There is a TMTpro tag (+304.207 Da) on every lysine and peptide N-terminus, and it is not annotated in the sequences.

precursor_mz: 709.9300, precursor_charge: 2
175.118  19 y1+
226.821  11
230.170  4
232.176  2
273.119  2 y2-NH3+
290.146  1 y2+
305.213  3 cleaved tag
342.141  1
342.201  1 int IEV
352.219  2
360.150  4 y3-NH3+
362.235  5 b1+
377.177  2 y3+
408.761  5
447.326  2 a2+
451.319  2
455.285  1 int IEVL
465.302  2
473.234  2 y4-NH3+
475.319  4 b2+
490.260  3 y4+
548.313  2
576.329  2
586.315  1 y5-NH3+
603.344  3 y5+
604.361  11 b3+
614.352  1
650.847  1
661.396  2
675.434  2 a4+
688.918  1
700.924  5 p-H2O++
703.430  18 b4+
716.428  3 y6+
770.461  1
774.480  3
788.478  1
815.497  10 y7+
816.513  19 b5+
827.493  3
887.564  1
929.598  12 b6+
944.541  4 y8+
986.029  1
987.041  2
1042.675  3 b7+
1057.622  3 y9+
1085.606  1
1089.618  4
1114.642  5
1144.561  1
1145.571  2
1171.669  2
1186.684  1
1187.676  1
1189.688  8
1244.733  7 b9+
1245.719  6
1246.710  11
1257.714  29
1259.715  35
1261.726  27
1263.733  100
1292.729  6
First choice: GIEVLLLSDR, 99%
Calculated mass: 1417.8465 Da; Precursor error: -0.8 ppm; Bond coverage: 9 of 9; Precursor neutral mass: 1417.845 Da; Order not shown by the fragments: none

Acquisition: The protease used was trypsin. Data were collected on Orbitrap Fusion Lumos.